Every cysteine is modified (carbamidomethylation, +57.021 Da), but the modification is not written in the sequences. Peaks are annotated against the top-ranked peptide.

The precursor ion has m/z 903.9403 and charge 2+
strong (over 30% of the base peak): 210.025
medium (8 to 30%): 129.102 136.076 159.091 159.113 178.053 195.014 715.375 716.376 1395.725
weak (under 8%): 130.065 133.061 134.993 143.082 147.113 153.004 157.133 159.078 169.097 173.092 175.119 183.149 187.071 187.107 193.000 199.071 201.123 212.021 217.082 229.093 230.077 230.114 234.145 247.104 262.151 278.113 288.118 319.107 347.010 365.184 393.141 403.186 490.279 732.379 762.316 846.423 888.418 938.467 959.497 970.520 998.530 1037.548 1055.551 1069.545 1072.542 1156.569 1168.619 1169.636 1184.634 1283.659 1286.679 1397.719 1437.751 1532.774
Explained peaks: 136.076 = imm. Y; 1283.659 = b13; 230.077 = y2-17; 247.104 = y2; 1037.548 = b11-18; 998.530 = b10; 143.082 = b2; 1055.551 = b11; 133.061 = y1; 229.093 = y2-18; 393.141 = y3-17
Candidates: {"AAATDALRDLGLDNYNN": "fairly confident, 90%"}
Modifications: none
Elemental formula: C75H119N23O29
Explained intensity: 12%
Backbone bonds with an ion: 6 of 16
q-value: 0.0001
Stretches of unproven order: A3-L10, L12-D13, N14-Y15

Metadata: organism=Arabidopsis thaliana. Digestion of the proteins employed trypsin. MS/MS acquired on Q Exactive Plus.